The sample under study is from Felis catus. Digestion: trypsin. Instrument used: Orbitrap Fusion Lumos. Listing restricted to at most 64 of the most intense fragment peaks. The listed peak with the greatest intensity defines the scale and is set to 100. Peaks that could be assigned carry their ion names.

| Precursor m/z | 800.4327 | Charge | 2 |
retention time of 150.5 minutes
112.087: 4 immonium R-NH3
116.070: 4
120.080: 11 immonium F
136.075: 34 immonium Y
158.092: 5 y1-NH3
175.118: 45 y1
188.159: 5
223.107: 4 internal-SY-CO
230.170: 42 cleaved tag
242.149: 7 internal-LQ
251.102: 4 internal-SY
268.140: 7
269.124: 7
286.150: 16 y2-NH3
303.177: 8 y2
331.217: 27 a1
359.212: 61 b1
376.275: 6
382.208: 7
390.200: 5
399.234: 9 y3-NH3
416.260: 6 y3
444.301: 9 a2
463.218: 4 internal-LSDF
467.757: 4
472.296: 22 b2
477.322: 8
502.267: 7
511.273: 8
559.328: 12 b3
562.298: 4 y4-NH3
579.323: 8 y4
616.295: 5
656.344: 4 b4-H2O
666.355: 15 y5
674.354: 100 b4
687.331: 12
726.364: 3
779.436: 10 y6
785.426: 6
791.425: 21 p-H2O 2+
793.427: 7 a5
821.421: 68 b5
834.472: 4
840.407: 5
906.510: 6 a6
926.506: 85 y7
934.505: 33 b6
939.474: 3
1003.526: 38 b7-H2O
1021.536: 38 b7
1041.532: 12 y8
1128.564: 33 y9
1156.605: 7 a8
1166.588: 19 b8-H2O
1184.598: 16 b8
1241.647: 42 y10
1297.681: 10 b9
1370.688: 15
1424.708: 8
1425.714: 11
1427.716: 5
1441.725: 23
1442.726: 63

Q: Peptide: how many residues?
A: 11 residues in total.

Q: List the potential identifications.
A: (tmt)-ELSDFISYLQR (confidence 99%)

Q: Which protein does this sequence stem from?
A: Protein disulfide-isomerase (PDIA3, A0ABI8ACP4), residues 472 to 482.